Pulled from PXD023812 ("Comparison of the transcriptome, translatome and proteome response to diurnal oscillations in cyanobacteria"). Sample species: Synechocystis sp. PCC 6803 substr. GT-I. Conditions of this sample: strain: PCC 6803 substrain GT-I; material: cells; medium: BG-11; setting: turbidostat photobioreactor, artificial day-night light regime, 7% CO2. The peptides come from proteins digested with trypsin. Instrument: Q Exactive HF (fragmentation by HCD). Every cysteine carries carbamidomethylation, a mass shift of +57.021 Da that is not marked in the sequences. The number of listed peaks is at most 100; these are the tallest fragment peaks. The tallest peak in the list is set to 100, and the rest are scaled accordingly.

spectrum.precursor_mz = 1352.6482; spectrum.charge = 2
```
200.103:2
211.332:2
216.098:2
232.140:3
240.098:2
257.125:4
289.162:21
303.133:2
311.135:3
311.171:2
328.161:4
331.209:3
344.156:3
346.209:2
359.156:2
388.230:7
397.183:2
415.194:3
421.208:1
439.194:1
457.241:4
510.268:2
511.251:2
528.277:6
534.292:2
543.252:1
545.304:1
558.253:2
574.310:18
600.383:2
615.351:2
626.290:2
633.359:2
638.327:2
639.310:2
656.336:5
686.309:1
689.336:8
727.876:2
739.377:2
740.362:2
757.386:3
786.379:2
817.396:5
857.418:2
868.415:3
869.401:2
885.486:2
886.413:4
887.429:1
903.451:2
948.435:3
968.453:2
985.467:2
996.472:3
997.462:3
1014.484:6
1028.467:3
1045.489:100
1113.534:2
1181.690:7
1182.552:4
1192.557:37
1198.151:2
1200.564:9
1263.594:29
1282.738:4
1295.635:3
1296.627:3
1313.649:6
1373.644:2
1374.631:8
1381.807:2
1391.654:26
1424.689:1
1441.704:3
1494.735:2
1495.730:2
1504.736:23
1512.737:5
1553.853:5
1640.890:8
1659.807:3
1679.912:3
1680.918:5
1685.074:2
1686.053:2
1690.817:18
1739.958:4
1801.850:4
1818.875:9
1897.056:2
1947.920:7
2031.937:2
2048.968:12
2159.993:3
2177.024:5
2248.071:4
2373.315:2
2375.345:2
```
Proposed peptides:
  LSQQAQTEQWLQAFPMQDWVGGR, probability 99%
Modifications: none; Molecular formula: C120H178N34O36S; Precursor mass error: -1.7 ppm; Share of listed intensity explained: 82%; Cleavages seen: 18 of 22; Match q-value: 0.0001; Species: Synechocystis sp.; Neutral mass: 2703.282 Da
Ion assignments: {"QA internal": 200.103, "SQ internal": 216.098, "y2": 232.140, "QQ internal": 257.125, "y3": 289.162, "b3-18": 311.171, "QQA internal": 328.161, "SQQ internal": 344.156, "QTE internal": 359.156, "y4": 388.230, "SQQA internal": 415.194, "b4": 457.241, "b5-18": 510.268, "b5-17": 511.251, "b5": 528.277, "y5": 574.310, "b6-18": 638.327, "b6-17": 639.310, "b6": 656.336, "y6": 689.336, "b7-18": 739.377, "b7-17": 740.362, "b7": 757.386, "y7": 817.396, "b8-18": 868.415, "b8-17": 869.401, "y8": 948.435, "b9-18": 996.472, "b9-17": 997.462, "b9": 1014.484, "y9-17": 1028.467, "y9": 1045.489, "b10-18": 1182.552, "y10": 1192.557, "b10": 1200.564, "y11": 1263.594, "b11-18": 1295.635, "b11-17": 1296.627, "b11": 1313.649, "y12-18": 1373.644, "y12-17": 1374.631, "y12": 1391.654, "b12-17": 1424.689, "b12": 1441.704, "b13-18": 1494.735, "b13-17": 1495.730, "y13": 1504.736, "b13": 1512.737, "b14": 1659.807, "y14": 1690.817, "y15-17": 1801.850, "y15": 1818.875, "y16": 1947.920, "y17-17": 2031.937, "y17": 2048.968, "y18-17": 2159.993, "y18": 2177.024, "y19": 2248.071}